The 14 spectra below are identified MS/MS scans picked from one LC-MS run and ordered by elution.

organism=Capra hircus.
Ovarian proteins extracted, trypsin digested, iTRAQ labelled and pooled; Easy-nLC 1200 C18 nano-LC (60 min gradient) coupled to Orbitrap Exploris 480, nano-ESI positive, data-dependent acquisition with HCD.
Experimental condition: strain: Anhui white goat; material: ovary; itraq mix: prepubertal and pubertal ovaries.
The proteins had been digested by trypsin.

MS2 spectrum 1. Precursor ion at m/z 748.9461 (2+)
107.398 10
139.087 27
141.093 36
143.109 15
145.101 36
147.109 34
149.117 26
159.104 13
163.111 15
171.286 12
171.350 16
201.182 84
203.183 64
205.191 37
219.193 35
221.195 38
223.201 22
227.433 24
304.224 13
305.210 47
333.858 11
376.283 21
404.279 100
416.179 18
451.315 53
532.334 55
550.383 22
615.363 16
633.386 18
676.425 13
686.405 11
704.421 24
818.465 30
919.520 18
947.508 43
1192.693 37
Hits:
#1 [+304.2054]-VQTANEVK[+304.2054] (prob. 99%)
Calculated monoisotopic mass: 1495.8820 Da
Explained peaks: {"y1+": 451.32, "y2+": 550.38, "b1+": 404.28, "b2+": 532.33, "b3+": 633.39, "b4+": 704.42, "b5+": 818.47, "b6+": 947.51, "b4-H2O+": 686.41, "a1+": 376.28, "a4+": 676.43, "cleaved tag": 305.21}

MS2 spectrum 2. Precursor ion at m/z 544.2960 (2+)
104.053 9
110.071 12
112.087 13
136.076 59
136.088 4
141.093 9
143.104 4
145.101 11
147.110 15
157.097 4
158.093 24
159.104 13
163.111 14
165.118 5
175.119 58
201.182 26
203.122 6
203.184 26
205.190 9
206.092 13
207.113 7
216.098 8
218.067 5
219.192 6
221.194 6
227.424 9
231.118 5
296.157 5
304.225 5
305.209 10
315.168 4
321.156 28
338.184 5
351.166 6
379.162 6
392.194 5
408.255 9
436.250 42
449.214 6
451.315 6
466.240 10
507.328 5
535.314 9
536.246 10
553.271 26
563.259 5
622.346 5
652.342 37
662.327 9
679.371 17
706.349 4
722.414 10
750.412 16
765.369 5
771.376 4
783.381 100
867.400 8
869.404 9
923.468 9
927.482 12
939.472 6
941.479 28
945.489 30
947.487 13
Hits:
#1 [+304.2054]-MVSGAYR (prob. 99%)
Calculated monoisotopic mass: 1086.5799 Da
Explained peaks: {"y1+": 175.12, "y2+": 338.18, "y4+": 466.24, "y5+": 553.27, "y6+": 652.34, "b1+": 436.25, "b2+": 535.31, "b3+": 622.35, "b4+": 679.37, "b5+": 750.41, "y1-NH3+": 158.09, "y2-NH3+": 321.16, "y3-NH3+": 392.19, "y4-NH3+": 449.21, "y5-NH3+": 536.25, "a1+": 408.26, "a2+": 507.33, "a5+": 722.41, "internal-SGA": 216.10, "internal-VSGA": 315.17, "internal-SGAY": 379.16, "Imm-M": 104.05, "Imm-R-NH3": 112.09, "Imm-Y": 136.08}

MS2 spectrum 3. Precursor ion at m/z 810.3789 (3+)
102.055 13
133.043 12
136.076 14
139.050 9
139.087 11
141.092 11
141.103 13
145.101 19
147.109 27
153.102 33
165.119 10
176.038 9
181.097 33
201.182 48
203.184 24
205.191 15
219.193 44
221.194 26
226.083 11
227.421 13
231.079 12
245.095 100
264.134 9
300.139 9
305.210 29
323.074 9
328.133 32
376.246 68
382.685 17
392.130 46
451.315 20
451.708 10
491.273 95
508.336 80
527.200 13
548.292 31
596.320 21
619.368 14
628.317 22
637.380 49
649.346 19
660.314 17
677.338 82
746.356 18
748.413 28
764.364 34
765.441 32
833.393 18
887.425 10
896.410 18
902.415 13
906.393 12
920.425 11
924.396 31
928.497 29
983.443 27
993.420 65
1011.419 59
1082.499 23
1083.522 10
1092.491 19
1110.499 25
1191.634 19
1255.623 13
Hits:
#1 [+304.2054]-ADGESC[+57.0215]SVPM[+15.9949]M[+15.9949]YQEGK[+304.2054] (prob. 99%)
Calculated monoisotopic mass: 2428.1170 Da; Source protein: Antithrombin-III (SERPINC1, A0A452E4U5); Residues: 275-290
Explained peaks: {"y1+": 451.32, "y2+": 508.34, "y3+": 637.38, "y4+": 765.44, "y5+": 928.50, "y8++": 660.31, "y11++": 833.39, "b1+": 376.25, "b2+": 491.27, "b3+": 548.29, "b4+": 677.34, "b5+": 764.36, "b6+": 924.40, "b7+": 1011.42, "b8+": 1110.50, "y3-H2O+": 619.37, "y4-NH3+": 748.41, "y8-CH4SO+": 1255.62, "y8-CH4SO++": 628.32, "b5-H2O+": 746.36, "b6-H2O+": 906.39, "b7-H2O+": 993.42, "b8-H2O+": 1092.49, "a4+": 649.35, "a8+": 1082.50, "internal-PM[+15.9949]": 245.10, "internal-PM[+15.9949]M[+15.9949]": 392.13, "Imm-E": 102.06, "Imm-C(cam)": 133.04, "Imm-Y": 136.08, "cleaved tag": 305.21}

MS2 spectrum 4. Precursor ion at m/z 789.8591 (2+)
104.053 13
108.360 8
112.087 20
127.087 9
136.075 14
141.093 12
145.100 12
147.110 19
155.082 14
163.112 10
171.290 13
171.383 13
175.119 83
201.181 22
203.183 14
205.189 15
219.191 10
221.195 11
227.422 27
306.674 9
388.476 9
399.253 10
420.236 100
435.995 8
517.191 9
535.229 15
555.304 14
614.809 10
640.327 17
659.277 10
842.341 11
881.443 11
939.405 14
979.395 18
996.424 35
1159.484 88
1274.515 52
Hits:
#1 [+304.2054]-DYGPGSYGGMDR (prob. 99%)
Calculated monoisotopic mass: 1577.7087 Da; Source protein: DBIRD complex subunit ZNF326 (ZNF326, A0A452F042); Residues: 25-36
Explained peaks: {"y1+": 175.12, "y5+": 535.23, "y8+": 842.34, "y9+": 939.41, "y10+": 996.42, "y11+": 1159.48, "b1+": 420.24, "b3+": 640.33, "b6+": 881.44, "y10-NH3+": 979.40, "a2+": 555.30, "internal-GP-CO": 127.09, "internal-GP": 155.08, "Imm-M": 104.05, "Imm-R-NH3": 112.09, "Imm-Y": 136.08}

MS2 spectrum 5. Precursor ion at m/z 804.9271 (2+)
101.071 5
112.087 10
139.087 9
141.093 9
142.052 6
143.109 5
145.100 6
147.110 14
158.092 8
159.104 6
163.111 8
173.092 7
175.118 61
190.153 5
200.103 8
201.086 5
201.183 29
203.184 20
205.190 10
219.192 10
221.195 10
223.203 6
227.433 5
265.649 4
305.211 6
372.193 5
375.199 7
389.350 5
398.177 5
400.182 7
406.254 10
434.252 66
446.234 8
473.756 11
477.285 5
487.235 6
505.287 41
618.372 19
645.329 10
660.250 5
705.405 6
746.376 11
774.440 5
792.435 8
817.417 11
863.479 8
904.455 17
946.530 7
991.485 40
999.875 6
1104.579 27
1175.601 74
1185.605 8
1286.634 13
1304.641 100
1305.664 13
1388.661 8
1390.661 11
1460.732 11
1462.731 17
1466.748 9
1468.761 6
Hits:
#1 [+304.2054]-EALSSATAQAAER (prob. 99%)
Calculated monoisotopic mass: 1607.8422 Da; Source protein: Vacuolar protein sorting 13 homolog C (VPS13C, A0A452FH58); Residues: 1669-1681
Explained peaks: {"y1+": 175.12, "y3+": 375.20, "y4+": 446.23, "y6+": 645.33, "y7+": 746.38, "y8+": 817.42, "y9+": 904.46, "y10+": 991.49, "y11+": 1104.58, "y12+": 1175.60, "b1+": 434.25, "b2+": 505.29, "b3+": 618.37, "b4+": 705.41, "b5+": 792.44, "b6+": 863.48, "y1-NH3+": 158.09, "y10-H2O++": 487.24, "b5-H2O+": 774.44, "b7-H2O+": 946.53, "a1+": 406.25, "internal-AT": 173.09, "internal-AQ": 200.10, "internal-AE": 201.09, "internal-QAAE": 400.18, "Imm-Q": 101.07, "Imm-R-NH3": 112.09, "cleaved tag": 305.21}

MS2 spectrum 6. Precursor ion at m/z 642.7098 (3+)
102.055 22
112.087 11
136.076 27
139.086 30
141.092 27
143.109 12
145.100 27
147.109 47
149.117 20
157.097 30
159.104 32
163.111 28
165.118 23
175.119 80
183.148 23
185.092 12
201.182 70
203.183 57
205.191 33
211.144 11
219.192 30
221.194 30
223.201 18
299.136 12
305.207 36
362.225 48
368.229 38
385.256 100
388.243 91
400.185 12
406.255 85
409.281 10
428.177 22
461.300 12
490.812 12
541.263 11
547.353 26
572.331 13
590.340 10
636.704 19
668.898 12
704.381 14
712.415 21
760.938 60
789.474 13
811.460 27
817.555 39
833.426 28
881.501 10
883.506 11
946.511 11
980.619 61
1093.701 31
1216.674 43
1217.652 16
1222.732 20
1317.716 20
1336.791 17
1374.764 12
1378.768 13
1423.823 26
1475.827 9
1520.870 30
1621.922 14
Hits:
#1 [+304.2054]-TPSNELYK[+304.2054]PLR (prob. 99%)
Calculated monoisotopic mass: 1925.1196 Da
Explained peaks: {"y1+": 175.12, "y3+": 385.26, "y4+": 817.56, "y4++": 409.28, "y5+": 980.62, "y5++": 490.81, "y6+": 1093.70, "y6++": 547.35, "y7+": 1222.73, "y8+": 1336.79, "y8++": 668.90, "y9+": 1423.82, "y9++": 712.42, "y10+": 1520.87, "y10++": 760.94, "b1+": 406.26, "b3+": 590.34, "b4+": 704.38, "b5+": 833.43, "b6+": 946.51, "y3-NH3+": 368.23, "b3-H2O+": 572.33, "b9-NH3++": 811.46, "precursor-H2O+++": 636.70, "internal-PS-CO": 157.10, "internal-PL-CO": 183.15, "internal-PS": 185.09, "internal-PL": 211.14, "internal-PSN": 299.14, "internal-PSNE": 428.18, "internal-PSNEL": 541.26, "Imm-E": 102.06, "Imm-R-NH3": 112.09, "Imm-Y": 136.08}

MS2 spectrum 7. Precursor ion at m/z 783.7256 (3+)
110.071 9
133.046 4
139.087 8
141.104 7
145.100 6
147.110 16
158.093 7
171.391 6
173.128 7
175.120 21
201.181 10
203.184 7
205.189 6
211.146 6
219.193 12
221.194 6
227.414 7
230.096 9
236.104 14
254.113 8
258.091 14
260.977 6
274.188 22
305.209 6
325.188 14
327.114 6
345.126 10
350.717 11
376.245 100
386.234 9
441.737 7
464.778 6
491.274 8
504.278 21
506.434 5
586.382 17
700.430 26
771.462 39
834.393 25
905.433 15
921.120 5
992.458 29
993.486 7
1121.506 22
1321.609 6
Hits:
#1 [+304.2054]-APLNAPC[+57.0215]SLESASQDTEVR (prob. 99%)
Calculated monoisotopic mass: 2348.1585 Da; Source protein: Tyrosine-protein phosphatase non-receptor type (PTPN1, A0A8C2NN61); Residues: 353-371
Explained peaks: {"y1+": 175.12, "y2+": 274.19, "y4+": 504.28, "y7+": 834.39, "y8+": 905.43, "y9+": 992.46, "y10+": 1121.51, "y12+": 1321.61, "b1+": 376.25, "b3+": 586.38, "b4+": 700.43, "b5+": 771.46, "y1-NH3+": 158.09, "internal-PL": 211.15, "internal-PC[+57.0215]-CO": 230.10, "internal-PC[+57.0215]": 258.09, "internal-PLN": 325.19}

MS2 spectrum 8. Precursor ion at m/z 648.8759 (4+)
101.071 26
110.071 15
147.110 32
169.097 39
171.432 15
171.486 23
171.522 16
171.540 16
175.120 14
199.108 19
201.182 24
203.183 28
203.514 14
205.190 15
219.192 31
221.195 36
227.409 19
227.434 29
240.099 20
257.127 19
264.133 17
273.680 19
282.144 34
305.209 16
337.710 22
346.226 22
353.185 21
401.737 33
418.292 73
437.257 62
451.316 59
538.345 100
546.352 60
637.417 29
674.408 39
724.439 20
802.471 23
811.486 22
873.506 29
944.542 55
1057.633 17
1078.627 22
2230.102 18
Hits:
#1 [+304.2054]-LQQQAALSPTTAPAVSSVSK[+304.2054] (prob. 99%)
Calculated monoisotopic mass: 2591.4744 Da; Source protein: GATA zinc finger domain containing 2B (GATAD2B, A0A8C2RE26); Residues: 478-497
Explained peaks: {"y1+": 451.32, "y2+": 538.35, "y3+": 637.42, "y4+": 724.44, "y5+": 811.49, "y8+": 1078.63, "b1+": 418.29, "b2+": 546.35, "b3+": 674.41, "b4+": 802.47, "b5+": 873.51, "b6+": 944.54, "b7+": 1057.63, "internal-AP": 169.10, "internal-PT": 199.11, "Imm-Q": 101.07, "cleaved tag": 305.21}

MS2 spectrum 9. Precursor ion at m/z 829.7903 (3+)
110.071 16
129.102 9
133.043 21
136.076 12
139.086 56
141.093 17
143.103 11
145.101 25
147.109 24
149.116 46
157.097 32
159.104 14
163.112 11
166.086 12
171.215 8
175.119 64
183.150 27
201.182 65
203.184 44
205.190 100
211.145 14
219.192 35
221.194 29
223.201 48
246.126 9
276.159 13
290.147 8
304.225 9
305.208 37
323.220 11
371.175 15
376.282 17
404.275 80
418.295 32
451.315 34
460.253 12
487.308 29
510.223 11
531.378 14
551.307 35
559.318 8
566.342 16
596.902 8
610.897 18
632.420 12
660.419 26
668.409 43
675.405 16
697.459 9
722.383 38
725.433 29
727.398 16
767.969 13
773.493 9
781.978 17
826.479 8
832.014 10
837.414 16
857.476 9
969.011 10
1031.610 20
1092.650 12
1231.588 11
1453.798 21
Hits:
#1 [+304.2054]-VM[+15.9949]PIC[+57.0215]LPSK[+304.2054]DYVAVDR (prob. 99%)
Calculated monoisotopic mass: 2486.3487 Da
Explained peaks: {"y1+": 175.12, "y2+": 290.15, "y4+": 460.25, "y5+": 559.32, "y6+": 722.38, "y7+": 837.41, "y10+": 1453.80, "y10++": 727.40, "y14++": 969.01, "b1+": 404.28, "b2+": 551.31, "b4-CH4SO+": 697.46, "a1+": 376.28, "internal-PIC[+57.0215]": 371.18, "Imm-C(cam)": 133.04, "Imm-Y": 136.08}

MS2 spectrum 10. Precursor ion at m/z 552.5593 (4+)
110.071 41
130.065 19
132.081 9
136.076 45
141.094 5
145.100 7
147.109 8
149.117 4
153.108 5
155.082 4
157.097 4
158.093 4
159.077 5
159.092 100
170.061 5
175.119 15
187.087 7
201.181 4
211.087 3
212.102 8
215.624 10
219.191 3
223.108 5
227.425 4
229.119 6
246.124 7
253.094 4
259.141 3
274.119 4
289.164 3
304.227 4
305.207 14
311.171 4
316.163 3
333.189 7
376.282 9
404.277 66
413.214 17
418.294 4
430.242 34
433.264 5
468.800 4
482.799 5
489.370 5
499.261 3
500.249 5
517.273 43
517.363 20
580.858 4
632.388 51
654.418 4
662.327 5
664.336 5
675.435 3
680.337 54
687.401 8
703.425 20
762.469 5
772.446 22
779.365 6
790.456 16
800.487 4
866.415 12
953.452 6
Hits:
#1 [+304.2054]-VLHPNVITLHDVFENR (prob. 98%)
Calculated monoisotopic mass: 2206.2165 Da
Explained peaks: {"y1+": 175.12, "y2+": 289.16, "y5+": 664.34, "y6+": 779.37, "b1+": 404.28, "b2+": 517.36, "b3+": 654.42, "b5++": 433.26, "b6++": 482.80, "b11++": 772.45, "y1-NH3+": 158.09, "b8-H2O++": 580.86, "a1+": 376.28, "a2+": 489.37, "internal-PNV": 311.17, "Imm-H": 110.07}
Likely co-fragmented peptide: [+304.2054]-VLDASWYSPGTR/3 at m/z 552.63, with y3+ 333.19, y4+ 430.24, y5+ 517.27, b3+ 632.39, y6+ 680.34, b4+ 703.43, b5+ 790.46, y7+ 866.42

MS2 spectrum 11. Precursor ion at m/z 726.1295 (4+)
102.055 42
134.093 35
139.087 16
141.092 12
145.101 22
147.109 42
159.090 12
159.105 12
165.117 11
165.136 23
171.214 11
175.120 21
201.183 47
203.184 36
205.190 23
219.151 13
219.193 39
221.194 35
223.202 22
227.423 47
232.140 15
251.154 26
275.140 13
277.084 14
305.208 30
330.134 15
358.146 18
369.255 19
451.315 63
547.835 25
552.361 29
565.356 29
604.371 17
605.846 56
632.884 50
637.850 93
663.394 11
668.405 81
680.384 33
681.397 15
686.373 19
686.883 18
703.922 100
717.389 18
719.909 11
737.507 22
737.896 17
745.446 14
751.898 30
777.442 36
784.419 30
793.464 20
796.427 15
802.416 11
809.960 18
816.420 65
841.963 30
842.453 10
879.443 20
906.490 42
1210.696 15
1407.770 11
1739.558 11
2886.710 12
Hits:
#1 [+304.2054]-K[+304.2054]FM[+15.9949]QDPMEIFVDDETK[+304.2054] (prob. 99%)
Calculated monoisotopic mass: 2900.5068 Da; Source protein: Spliceosome RNA helicase DDX39B (DDX39B, A0A452DQY2); Residues: 241-256
Explained peaks: {"y1+": 451.32, "y2+": 552.36, "y3+": 681.40, "y4+": 796.43, "b1+": 737.51, "b1++": 369.26, "b5++": 637.85, "b6++": 686.37, "b7++": 751.90, "b8++": 816.42, "y3-H2O+": 663.39, "b5-CH4SO+": 1210.70, "Imm-E": 102.06, "cleaved tag": 305.21}

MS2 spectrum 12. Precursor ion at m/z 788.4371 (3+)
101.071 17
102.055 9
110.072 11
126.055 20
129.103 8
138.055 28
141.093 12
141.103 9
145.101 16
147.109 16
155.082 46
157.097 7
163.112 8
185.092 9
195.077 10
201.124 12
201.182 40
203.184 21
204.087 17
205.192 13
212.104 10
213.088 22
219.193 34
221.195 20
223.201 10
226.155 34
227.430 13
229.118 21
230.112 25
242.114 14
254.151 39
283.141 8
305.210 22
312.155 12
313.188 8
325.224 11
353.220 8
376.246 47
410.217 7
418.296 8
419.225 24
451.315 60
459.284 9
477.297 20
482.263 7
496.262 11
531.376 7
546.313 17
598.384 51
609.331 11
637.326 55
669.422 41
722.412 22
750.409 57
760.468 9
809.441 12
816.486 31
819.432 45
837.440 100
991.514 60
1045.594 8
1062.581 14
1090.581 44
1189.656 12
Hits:
#1 [+304.2054]-ATC[+57.0215]ISPGVVETQFAFK[+304.2054] (prob. 99%)
Calculated monoisotopic mass: 2362.2816 Da; Source protein: Dehydrogenase/reductase SDR family member 11 (DHRS11, A0A8C2RT50); Residues: 263-278
Explained peaks: {"y1+": 451.32, "y2+": 598.38, "y3+": 669.42, "y4+": 816.49, "y6+": 1045.59, "b1+": 376.25, "b2+": 477.30, "b3+": 637.33, "b4+": 750.41, "b5+": 837.44, "b7+": 991.51, "b8+": 1090.58, "b9+": 1189.66, "b2-H2O+": 459.28, "b5-H2O+": 819.43, "a3+": 609.33, "a4+": 722.41, "a5+": 809.44, "a8+": 1062.58, "internal-GV-CO": 129.10, "internal-PG": 155.08, "internal-GV": 157.10, "internal-SP": 185.09, "internal-IS": 201.12, "internal-TQ-H2O": 212.10, "internal-VE": 229.12, "internal-TQ": 230.11, "internal-SPG": 242.11, "internal-PGV": 254.15, "internal-PGVV": 353.22, "Imm-Q": 101.07, "Imm-E": 102.06, "cleaved tag": 305.21}

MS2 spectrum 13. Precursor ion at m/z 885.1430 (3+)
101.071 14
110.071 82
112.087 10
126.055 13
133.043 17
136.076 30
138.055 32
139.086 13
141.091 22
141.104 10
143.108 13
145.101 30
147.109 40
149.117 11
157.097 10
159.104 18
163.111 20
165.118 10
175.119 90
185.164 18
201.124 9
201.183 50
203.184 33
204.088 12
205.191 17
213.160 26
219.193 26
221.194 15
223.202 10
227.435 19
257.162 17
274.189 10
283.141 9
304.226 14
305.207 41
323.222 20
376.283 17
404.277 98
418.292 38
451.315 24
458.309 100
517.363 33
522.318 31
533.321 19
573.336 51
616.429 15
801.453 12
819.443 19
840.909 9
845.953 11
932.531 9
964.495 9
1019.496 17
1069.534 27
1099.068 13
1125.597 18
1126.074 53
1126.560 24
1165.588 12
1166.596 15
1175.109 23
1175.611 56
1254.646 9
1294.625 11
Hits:
#1 [+304.2054]-VLVSLSAGGRDESNYLDDALVR (prob. 99%)
Calculated monoisotopic mass: 2652.4026 Da
Explained peaks: {"y1+": 175.12, "y2+": 274.19, "y4+": 458.31, "y5+": 573.34, "y7+": 801.45, "y8+": 964.50, "y10+": 1165.59, "y11+": 1294.63, "y19++": 1019.50, "b1+": 404.28, "b2+": 517.36, "b3+": 616.43, "y2-NH3+": 257.16, "a1+": 376.28, "Imm-R-NH3": 112.09, "Imm-Y": 136.08, "y10+ 13C": 1166.60}

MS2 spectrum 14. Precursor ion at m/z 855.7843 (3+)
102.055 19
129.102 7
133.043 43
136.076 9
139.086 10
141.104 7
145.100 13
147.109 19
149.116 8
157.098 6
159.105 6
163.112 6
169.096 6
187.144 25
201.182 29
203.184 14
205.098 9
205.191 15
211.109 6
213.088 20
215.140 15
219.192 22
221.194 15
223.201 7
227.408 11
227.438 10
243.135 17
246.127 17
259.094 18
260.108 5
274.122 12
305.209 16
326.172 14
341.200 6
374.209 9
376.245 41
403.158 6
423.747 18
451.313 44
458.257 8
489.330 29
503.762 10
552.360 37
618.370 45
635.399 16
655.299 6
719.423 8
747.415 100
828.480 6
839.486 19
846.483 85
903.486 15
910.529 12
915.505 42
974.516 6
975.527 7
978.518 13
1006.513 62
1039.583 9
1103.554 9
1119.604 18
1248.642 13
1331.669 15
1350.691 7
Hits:
#1 [+304.2054]-ALEEVC[+57.0215]IETIEAGFM[+15.9949]TK[+304.2054] (prob. 99%)
Calculated monoisotopic mass: 2564.3327 Da
Explained peaks: {"y1+": 451.31, "y2+": 552.36, "y4++": 423.75, "y5+": 903.49, "y6+": 974.52, "y7+": 1103.55, "b1+": 376.25, "b2+": 489.33, "b3+": 618.37, "b4+": 747.42, "b5+": 846.48, "b6+": 1006.51, "b7+": 1119.60, "b8+": 1248.64, "y3-CH4SO+": 635.40, "y3-H2O++": 341.20, "y5-CH4SO+": 839.49, "y6-CH4SO+": 910.53, "b5-H2O+": 828.48, "b9-H2O+": 1331.67, "a4+": 719.42, "a6+": 978.52, "internal-TI-CO": 187.14, "internal-TI": 215.14, "internal-C[+57.0215]I-CO": 246.13, "internal-C[+57.0215]I": 274.12, "Imm-E": 102.06, "Imm-C(cam)": 133.04, "cleaved tag": 305.21}